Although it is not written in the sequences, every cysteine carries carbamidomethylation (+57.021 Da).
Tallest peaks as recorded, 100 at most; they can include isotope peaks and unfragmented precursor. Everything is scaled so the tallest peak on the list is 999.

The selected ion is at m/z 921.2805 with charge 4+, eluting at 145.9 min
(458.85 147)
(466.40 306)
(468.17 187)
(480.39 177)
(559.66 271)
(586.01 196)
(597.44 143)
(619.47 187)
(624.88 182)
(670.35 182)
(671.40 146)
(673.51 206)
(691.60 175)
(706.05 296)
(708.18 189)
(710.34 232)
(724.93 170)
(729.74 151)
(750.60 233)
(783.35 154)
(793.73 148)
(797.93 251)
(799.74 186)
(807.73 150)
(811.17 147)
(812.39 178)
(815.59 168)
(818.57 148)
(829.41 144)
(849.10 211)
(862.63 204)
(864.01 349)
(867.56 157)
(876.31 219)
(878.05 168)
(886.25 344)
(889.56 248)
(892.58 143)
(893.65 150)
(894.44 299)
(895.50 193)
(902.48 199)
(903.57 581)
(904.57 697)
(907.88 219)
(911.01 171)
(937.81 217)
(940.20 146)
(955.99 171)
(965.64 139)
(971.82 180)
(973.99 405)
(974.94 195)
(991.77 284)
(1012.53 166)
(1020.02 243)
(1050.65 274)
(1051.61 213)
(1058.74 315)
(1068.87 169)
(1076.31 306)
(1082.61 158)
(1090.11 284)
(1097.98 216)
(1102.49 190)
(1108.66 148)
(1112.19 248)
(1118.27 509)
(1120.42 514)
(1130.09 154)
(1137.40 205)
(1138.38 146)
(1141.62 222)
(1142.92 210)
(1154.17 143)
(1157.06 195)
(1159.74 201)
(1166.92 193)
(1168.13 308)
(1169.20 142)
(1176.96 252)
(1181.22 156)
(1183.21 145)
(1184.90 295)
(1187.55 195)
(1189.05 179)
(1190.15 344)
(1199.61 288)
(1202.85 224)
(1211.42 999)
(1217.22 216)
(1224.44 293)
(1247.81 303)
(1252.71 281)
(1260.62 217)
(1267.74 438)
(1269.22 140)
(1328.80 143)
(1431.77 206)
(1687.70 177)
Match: K(+8.01)VVQDQIALAINEEVLALEAAGIK(+8.01)VIQVDEPALR(+10.01) [very weak, 25%]
Measured neutral mass: 3681.093 Da
Interpreted peaks:
466.40  y4+
710.34  y6+
799.74  y15++
864.01  y16++
1050.65  y9+
1051.61  y9+ iso1
1142.92  b22++
1190.15  b23-H2O++

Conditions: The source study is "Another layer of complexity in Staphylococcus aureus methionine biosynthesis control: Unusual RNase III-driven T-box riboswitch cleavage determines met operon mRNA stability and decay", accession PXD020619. The sample under study is from Staphylococcus aureus subsp. aureus str. Newman. The digestion used trypsin. Fragmentation was carried out by CID. MS2 resolution: low (0.5 m/z tolerance).